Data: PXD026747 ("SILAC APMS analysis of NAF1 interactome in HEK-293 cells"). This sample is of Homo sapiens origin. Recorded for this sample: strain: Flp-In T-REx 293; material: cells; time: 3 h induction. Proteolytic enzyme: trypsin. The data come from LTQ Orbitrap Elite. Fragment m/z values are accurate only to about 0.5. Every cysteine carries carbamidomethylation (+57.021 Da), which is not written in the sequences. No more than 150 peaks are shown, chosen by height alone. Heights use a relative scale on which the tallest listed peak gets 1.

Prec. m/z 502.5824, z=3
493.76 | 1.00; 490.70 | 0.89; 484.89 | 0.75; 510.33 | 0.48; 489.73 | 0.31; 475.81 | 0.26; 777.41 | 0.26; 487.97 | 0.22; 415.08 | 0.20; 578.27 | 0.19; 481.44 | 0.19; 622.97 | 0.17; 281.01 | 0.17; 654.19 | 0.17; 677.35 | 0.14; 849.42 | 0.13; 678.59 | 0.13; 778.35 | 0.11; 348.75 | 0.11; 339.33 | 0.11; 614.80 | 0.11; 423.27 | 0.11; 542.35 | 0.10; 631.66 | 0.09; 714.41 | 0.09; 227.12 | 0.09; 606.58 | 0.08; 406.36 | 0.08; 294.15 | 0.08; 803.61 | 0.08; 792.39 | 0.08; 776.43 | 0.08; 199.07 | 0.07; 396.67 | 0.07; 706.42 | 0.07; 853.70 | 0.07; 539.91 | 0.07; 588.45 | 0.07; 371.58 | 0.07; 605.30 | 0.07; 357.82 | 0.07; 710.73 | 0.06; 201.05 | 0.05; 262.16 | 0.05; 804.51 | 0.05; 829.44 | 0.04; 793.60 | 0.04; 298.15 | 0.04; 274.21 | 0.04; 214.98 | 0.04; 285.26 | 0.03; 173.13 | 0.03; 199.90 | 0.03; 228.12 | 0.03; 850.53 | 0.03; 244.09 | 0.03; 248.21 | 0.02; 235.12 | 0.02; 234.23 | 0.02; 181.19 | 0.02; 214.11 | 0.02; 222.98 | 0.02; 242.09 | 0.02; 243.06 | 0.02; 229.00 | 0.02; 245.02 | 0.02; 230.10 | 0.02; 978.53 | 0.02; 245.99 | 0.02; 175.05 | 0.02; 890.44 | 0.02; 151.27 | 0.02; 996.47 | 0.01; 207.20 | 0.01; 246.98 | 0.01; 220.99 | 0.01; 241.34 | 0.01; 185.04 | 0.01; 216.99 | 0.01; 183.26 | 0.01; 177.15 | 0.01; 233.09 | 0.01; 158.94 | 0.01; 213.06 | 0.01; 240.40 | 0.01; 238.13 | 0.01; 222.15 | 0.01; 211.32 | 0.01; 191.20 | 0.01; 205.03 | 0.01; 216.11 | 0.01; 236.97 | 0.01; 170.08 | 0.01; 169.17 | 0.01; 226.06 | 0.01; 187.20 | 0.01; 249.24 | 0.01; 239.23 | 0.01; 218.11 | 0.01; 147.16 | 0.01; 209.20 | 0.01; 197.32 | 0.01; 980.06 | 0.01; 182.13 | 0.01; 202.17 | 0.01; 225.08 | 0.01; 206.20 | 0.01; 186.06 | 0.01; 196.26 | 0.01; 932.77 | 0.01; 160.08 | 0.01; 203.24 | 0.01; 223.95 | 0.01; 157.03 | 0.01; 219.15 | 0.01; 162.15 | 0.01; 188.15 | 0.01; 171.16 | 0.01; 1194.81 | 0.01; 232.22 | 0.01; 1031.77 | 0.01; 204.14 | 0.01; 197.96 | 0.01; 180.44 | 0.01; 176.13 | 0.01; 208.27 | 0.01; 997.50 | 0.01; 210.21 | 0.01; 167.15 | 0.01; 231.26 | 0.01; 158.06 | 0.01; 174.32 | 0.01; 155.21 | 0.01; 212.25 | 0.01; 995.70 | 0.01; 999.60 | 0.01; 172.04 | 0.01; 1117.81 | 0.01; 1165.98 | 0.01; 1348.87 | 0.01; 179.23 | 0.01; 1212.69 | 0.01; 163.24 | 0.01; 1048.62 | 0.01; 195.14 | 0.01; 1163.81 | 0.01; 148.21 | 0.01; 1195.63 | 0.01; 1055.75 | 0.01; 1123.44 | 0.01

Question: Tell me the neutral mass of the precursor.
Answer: Take the m/z, subtract 1.00728, multiply what remains by 3, and you get 1504.725 Da.

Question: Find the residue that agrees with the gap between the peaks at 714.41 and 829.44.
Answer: Subtraction gives 115.03, which matches the residue mass of aspartate (D) (115.03).

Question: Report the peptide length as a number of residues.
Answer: Residues: 13.

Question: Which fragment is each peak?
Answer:
y1	181.19
b2	235.12
y2	294.15
b6^2	339.33
y6-18^2	348.75
y6^2	357.82
b7^2	396.67
y7-18^2 or y3-17	406.36
y7^2	415.08
y3	423.27
b9-18^2	489.73
y4	510.33
b10^2	542.35
b5	578.27
b11^2	606.58
b6	677.35
y6	714.41
b7	792.39
y7	829.44
b8	849.42
b8+i	850.53

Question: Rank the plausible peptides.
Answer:
1) HPDVEVDGFSELR(+6), 99%

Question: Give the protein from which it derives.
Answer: Poly [ADP-ribose] polymerase 1 (PARP1, P09874), residues 66 to 78.